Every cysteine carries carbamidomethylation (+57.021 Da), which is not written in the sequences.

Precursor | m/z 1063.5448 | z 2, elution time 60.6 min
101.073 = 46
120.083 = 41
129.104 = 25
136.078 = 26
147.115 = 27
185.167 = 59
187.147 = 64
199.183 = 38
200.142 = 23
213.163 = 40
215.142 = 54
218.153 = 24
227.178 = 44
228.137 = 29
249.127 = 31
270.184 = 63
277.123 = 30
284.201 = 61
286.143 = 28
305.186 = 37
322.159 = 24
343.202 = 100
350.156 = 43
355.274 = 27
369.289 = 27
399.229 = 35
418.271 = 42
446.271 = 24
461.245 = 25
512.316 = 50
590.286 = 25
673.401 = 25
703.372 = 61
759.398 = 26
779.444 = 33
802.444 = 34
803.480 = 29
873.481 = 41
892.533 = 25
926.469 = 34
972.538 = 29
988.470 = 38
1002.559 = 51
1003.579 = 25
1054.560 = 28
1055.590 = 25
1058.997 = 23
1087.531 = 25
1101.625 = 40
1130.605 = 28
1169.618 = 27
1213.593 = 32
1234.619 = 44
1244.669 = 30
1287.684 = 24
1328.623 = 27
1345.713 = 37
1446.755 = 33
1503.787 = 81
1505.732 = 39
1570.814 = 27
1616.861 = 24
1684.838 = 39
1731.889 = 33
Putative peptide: TIQVNGDTQNYIDFVLSAK
Chance of being right: 90%
Mods: none | Molecular formula: C94H148N24O32 | Calculated monoisotopic mass: 2125.0691 Da | Precursor error: +2.8 ppm | Share of listed intensity explained: 28% | Backbone bonds with an ion: 10 of 18 | Protein: NlpC/P60 family protein (RAK27_08895, A0AAW9JQM7) | Protein positions: 109-127 | Measured neutral mass: 2125.075 Da | Order not shown by the fragments: T1-I2, N5-N10, D13-V15
Matched peaks: 101.073 imm(Q) | 120.083 imm(F) | 129.104 y1-H2O | 136.078 imm(Y) | 147.115 y1 | 187.147 a2 | 200.142 y2-H2O | 215.142 b2 | 218.153 y2 | 305.186 y3 | 343.202 b3 | 418.271 y4 | 779.444 y7 | 892.533 y8 | 1054.560 parent-H2O(2+) | 1055.590 y9 | 1684.838 y15

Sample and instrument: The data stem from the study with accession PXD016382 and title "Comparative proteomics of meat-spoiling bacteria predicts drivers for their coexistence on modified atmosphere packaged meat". Sample details: material: bacterial cells; medium: meat simulation medium; time: exponential growth phase. enzyme=trypsin. Mass spectrometer: Q Exactive HF-X. Fragmentation method: HCD.